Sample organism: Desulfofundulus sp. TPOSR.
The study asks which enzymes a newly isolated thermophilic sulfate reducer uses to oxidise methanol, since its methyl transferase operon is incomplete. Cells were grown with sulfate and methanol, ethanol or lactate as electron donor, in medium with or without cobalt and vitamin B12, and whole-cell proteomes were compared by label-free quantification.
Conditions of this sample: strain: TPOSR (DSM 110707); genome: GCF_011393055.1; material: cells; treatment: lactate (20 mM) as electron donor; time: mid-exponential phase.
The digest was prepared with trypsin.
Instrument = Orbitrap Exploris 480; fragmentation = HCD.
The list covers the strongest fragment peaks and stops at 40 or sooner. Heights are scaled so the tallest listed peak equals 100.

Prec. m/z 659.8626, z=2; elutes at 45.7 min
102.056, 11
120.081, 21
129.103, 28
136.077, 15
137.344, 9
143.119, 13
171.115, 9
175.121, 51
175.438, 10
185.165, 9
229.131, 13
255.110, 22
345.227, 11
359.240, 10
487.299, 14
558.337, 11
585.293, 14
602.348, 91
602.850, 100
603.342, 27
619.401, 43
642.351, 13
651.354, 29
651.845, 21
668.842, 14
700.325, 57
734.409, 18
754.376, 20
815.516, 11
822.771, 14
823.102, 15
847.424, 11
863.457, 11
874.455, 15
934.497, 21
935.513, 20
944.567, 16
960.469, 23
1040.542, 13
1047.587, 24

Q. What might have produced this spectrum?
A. DRLAEDFILAR [confident, 99%]

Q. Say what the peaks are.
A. y1 at 175.121, y3 at 359.240, y5 at 619.401, y6 at 734.409, y7 at 863.457, y8 at 934.497, y9 at 1047.587, y10(2+) at 602.348, b5 at 585.293, b6 at 700.325, b8 at 960.469, y2-NH3 at 229.131, b2-NH3 at 255.110, p-NH3(2+) at 651.354, imm(E) at 102.056, imm(F) at 120.081, y10(2+)+i at 602.850

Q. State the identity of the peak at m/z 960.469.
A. m/z 960.469 = b8; the first 8 residues (DRLAEDFI), charge 1+.

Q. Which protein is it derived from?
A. Methionine aminopeptidase (map, A0A6N7ILU7, Desulfofundulus thermobenzoicus), residues 41 to 51 (not unique: other genes encoding it, 1).

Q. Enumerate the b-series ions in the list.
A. b5, b6 and b8.